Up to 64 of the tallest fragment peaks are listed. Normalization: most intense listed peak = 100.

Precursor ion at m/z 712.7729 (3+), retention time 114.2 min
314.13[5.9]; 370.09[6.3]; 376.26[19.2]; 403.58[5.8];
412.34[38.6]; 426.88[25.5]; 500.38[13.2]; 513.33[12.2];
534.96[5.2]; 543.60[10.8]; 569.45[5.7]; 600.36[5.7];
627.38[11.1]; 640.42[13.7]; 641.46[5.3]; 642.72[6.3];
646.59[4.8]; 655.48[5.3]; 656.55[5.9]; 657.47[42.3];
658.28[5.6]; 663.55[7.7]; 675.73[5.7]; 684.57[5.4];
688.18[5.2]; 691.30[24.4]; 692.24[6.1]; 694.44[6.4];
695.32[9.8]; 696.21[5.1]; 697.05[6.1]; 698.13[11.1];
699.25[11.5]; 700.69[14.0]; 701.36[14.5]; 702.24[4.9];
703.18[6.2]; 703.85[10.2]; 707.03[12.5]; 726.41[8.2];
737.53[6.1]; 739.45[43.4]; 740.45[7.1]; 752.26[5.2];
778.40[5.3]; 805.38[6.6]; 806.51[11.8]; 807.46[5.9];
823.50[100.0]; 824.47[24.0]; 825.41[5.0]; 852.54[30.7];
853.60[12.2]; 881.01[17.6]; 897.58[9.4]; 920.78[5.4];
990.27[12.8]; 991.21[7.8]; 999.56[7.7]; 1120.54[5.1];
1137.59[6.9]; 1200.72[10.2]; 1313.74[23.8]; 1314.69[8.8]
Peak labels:
y1 +K(tmt) 376.26
y2 +H 513.33
y3 +N 627.38
y4 +V 726.41
y5 +P 823.50
y8 +SNL 1137.59
y8^2 569.45
y10^2 +LF 699.25
y14^2 897.58
b4 640.42
b5 +V 739.45
b6 +L 852.54
b6^2 426.88
b7 +F 999.56
b7^2 500.38
b9 +SN 1200.72
b10 +L 1313.74
b10^2 657.47
b14^2 881.01
y5-17 806.51
b8-18^2 534.96
b11-18^2 697.05
y5^2 or b2-18 412.34
prec-18^3 707.03
b4 M+1 641.46
b5 M+1 740.45
y5-17 M+1 807.46
y5 M+1 824.47
b6 M+1 853.60
b10 M+1 1314.69
Peptide candidates:
- (tmt)-ISPLVLFSNLPVNHK(tmt) (prob. 99%)
Chemical formula: C95[13C]8H168N22[15N]2O24 | Theoretical neutral mass: 2135.2872 Da | Share of listed intensity explained: 68% | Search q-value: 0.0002 | Protein match: Ashwin (Q922M7) | Location: 149-163 | Neutral mass: 2135.297 Da | Order not fixed by the main ion series: S2-L4, S8-N9

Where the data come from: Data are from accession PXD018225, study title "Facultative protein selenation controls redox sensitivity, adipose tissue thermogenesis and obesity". The biological material was derived from Mus musculus. Cleavage enzyme: trypsin. Instrument and fragmentation method: LTQ Orbitrap Velos, CID. The fragment scans are low resolution (about ±0.5 m/z).